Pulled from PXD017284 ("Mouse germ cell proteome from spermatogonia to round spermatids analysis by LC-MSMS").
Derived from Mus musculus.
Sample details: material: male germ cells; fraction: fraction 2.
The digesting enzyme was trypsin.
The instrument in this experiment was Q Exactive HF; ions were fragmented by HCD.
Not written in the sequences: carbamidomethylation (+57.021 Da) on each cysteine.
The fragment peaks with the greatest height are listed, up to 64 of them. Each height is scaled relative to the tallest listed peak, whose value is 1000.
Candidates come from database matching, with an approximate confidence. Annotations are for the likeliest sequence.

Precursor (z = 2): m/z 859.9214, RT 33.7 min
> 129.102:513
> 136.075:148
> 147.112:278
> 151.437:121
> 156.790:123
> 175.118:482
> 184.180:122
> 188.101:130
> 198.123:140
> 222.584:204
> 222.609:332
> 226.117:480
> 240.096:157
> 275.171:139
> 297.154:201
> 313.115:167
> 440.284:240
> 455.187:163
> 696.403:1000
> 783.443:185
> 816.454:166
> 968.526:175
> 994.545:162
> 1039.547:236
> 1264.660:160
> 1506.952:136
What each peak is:
- y1 +K, 147.112
- y3 +GA, 275.171
- y7, 696.403
- y8 +S, 783.443
- y10 +AN, 968.526
- y11 +A, 1039.547
- y13 +PQ, 1264.660
- b2 +(pyro)-QQ, 240.096
- b4 +NT, 455.187
- y1-H2O, 129.102
- internal PQA, 297.154
Match: (pyro)-QQNTPQAANSPPNIGAK 0.99
Modified residues: cyclisation to pyroglutamate on the N-terminus; Precursor error: -5.9 ppm; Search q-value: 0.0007; Protein: Lysine-specific demethylase 3A (Kdm3a, Q6PCM1); Position in protein: 316-332; Observed mass: 1717.828 Da; Order taken from the database: Q1-Q2, N3-T4, P5-Q6, A8-N9, P11-I14, G15-A16